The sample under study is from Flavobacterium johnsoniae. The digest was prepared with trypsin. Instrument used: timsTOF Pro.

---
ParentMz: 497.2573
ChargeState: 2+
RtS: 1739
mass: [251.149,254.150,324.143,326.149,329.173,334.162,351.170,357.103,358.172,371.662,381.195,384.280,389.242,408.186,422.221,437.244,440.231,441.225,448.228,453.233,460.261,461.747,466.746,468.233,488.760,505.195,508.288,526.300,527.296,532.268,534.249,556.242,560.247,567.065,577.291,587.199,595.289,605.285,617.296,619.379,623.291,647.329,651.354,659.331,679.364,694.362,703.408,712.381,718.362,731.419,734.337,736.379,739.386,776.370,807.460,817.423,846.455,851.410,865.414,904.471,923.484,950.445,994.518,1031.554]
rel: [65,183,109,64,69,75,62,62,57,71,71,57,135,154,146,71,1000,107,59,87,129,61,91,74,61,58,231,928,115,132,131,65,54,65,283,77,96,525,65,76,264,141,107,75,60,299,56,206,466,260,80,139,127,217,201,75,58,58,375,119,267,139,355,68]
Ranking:
1. AD[Dehydrated]LWHIEK	65%
2. something unlisted	35%
Precursor neutral mass: 992.500 Da
Fragment assignments:
a3 254.150
y3 389.242
a4 440.231
y7-NH3^2+ 453.233
y7^2+ 461.747
b4 468.233
y4-H2O 508.288
y4 526.300
int D[Dehydrated]LWH 534.249
a5 577.291
b5 605.285
y5-H2O 694.362
y5 712.381
b6 718.362
y6-H2O 807.460
y7-H2O 904.471